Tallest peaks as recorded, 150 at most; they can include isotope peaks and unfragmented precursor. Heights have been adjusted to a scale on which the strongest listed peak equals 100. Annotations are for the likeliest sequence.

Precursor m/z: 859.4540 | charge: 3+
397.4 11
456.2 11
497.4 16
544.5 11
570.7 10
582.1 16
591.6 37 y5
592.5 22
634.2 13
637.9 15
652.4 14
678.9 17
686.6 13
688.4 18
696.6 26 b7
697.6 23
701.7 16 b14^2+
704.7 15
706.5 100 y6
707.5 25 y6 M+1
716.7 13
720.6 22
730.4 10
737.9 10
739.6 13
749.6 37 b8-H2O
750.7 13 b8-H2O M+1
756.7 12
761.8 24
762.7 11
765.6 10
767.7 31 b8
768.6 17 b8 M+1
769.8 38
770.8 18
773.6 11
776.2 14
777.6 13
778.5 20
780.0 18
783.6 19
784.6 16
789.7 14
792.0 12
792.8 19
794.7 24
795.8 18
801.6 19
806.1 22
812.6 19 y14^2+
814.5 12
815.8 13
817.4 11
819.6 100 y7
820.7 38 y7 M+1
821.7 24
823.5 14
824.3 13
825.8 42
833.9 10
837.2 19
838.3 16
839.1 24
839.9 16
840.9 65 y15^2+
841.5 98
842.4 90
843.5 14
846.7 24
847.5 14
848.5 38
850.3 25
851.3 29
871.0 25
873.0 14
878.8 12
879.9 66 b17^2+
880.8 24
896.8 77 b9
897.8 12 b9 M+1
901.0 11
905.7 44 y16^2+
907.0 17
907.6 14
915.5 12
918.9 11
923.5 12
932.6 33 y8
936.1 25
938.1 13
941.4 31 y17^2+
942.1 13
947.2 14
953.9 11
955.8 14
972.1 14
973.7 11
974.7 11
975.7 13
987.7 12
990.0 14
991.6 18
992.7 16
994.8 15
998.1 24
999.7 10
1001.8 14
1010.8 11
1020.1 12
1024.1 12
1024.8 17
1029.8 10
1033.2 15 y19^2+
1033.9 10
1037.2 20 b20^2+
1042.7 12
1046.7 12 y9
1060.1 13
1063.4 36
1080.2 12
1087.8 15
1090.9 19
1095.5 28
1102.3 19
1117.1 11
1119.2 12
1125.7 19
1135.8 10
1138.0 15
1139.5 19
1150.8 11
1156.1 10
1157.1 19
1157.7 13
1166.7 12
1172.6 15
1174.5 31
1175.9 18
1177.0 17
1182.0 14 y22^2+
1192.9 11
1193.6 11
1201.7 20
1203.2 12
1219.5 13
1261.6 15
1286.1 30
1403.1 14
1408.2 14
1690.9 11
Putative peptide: TLLLAALAEGTTFVENLLDSDDVR
Est. probability: 99%
PTMs: none
Error: +0.8 ppm
Bond coverage: 13 of 23
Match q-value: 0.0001
Precursor neutral mass: 2575.340 Da
Residues whose order the peaks leave open: T1-L2, L3-A5, A6-L7, T11-V14, D21-R24

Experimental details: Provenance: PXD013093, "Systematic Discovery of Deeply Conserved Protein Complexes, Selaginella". The origin of the sample is Selaginella moellendorffii. Cleaved with trypsin. The peptides were measured on Orbitrap Fusion Lumos. Fragment m/z values are accurate only to about 0.5.